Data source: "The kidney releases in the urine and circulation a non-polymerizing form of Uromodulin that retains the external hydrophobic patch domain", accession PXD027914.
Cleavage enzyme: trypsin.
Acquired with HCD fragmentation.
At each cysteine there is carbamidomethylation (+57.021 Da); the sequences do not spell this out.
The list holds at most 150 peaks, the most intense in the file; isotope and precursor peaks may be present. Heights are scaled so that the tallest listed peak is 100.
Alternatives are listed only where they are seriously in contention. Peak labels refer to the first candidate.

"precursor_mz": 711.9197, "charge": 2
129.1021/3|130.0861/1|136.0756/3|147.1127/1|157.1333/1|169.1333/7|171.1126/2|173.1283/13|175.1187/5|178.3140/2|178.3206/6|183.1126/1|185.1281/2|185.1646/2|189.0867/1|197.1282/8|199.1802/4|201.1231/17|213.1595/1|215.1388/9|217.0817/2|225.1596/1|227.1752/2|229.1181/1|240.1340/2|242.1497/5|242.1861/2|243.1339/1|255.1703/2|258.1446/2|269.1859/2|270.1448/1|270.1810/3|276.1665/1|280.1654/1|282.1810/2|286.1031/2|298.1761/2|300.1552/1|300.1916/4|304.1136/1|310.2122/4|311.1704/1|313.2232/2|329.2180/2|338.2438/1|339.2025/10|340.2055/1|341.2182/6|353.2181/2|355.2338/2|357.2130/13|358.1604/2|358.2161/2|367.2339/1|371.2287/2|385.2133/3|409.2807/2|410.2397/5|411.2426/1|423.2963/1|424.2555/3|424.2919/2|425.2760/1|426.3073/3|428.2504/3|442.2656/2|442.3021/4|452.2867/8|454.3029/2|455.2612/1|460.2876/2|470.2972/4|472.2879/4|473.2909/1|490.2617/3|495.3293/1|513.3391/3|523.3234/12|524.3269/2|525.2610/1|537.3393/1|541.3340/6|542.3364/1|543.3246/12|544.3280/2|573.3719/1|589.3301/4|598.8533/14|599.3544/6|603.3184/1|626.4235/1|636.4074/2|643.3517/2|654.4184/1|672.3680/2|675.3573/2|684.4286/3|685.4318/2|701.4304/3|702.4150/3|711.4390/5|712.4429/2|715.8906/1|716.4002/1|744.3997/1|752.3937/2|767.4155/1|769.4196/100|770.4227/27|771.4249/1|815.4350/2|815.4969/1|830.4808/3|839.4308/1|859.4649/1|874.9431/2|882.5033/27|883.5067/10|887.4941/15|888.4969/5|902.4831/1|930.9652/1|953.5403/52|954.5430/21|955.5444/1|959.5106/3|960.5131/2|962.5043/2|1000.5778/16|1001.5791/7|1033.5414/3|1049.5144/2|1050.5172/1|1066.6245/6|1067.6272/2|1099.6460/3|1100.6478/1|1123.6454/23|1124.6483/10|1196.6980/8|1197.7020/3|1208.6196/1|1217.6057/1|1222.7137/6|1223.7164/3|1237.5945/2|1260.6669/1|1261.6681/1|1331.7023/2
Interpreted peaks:
- y1 +R, 175.1187
- y4 +PSI, 472.2879
- y5 +A, 543.3246
- y6 +E, 672.3680
- y7 +P, 769.4196
- y7(2+), 385.2133
- y8 +L, 882.5033
- y9 +A, 953.5403
- y10 +I, 1066.6245
- y11 +G, 1123.6454
- y12 +V, 1222.7137
- b2 +SI, 201.1231
- b3 +V, 300.1916
- b4 +G, 357.2130
- b5 +I, 470.2972
- b6 +A, 541.3340
- b7 +L, 654.4184
- y4-NH3, 455.2612
- y7-NH3, 752.3937
- b2-H2O, 183.1126
- b3-H2O, 282.1810
- b4-H2O, 339.2025
- b5-H2O, 452.2867
- b6-H2O, 523.3234
- b7-H2O, 636.4074
- a2, 173.1283
- a4, 329.2180
- a5, 442.3021
- a6, 513.3391
- a7, 626.4235
- internal IA-CO, 157.1333
- internal GI, 171.1126
- internal IA, 185.1281
- internal IV-CO, 185.1646
- internal IV, 213.1595
- internal GIA, 242.1497
- internal IVG, 270.1810
- internal PSI-H2O, 280.1654
- internal PSI, 298.1761
- internal VGIA, 341.2182
- internal GIAL, 355.2338
- b4-H2O 13C, 340.2055
- b4 13C, 358.2161
- y4 13C, 473.2909
- b6-H2O 13C, 524.3269
- b6 13C, 542.3364
- y5 13C, 544.3280
- y7 13C, 770.4227
- y7 13C2, 771.4249
- y8 13C, 883.5067
- y9 13C, 954.5430
- y9 13C2, 955.5444
- y10 13C, 1067.6272
- y11 13C, 1124.6483
- y12 13C, 1223.7164
Proposed sequence: SIVGIALPEAPSIR (firm)
Modified residues: none; Theoretical neutral mass: 1421.8242 Da; Error: +0.4 ppm; Cleavages seen: 10 of 13; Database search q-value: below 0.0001; Stretches of unproven order: S1-I2, P11-I13